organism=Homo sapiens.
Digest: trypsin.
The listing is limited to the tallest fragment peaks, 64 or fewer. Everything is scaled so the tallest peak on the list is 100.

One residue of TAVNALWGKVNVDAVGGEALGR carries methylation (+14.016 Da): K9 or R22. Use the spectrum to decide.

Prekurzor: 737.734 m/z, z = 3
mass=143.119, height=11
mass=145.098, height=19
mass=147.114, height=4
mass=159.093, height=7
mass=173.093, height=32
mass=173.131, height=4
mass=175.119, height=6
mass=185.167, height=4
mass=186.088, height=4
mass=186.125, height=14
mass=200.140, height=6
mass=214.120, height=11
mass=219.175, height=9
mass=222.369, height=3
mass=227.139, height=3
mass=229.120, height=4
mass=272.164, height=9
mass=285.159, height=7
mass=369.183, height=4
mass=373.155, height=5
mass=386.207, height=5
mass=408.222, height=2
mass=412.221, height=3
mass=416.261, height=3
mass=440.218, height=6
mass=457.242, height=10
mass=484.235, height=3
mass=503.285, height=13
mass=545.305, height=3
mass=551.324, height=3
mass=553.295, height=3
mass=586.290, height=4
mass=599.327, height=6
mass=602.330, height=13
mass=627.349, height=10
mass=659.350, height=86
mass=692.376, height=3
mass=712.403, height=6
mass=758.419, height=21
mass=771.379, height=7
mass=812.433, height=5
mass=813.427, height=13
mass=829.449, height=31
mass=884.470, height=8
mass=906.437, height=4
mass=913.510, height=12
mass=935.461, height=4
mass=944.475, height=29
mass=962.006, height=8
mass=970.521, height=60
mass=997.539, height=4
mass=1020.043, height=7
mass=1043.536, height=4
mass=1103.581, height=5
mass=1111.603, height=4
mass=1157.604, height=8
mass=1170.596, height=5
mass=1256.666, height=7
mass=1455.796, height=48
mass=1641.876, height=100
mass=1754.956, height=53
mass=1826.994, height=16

The modification is located at K9, i.e. TAVNALWGK(+14.02)VNVDAVGGEALGR. y7 at 659.350, y9 at 829.449 and y10 at 944.475: consistent with K9, not with R22.

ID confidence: 0.90
Peak assignments: 145.098 [a2] | 159.093 [immonium W] | 173.093 [b2] | 175.119 [y1] | 186.088 [int. NA] | 186.125 [int. VN-CO] | 200.140 [int. GK(+14.02)] | 214.120 [int. VN] | 272.164 [b3] | 285.159 [int. AVN] | 369.183 [b4-NH3] | 386.207 [b4] | 416.261 [y4] | 440.218 [b5-NH3] | 457.242 [b5] | 545.305 [y5] | 553.295 [b6-NH3] | 602.330 [y6] | 659.350 [y7] | 758.419 [y8] | 812.433 [y9-NH3] | 813.427 [b8] | 829.449 [y9] | 913.510 [y18 2+] | 944.475 [y10] | 962.006 [y19-NH3 2+] | 970.521 [y19 2+] | 1020.043 [y20 2+] | 1043.536 [y11] | 1157.604 [y12] | 1256.666 [y13] | 1455.796 [y15] | 1641.876 [y16] | 1754.956 [y17]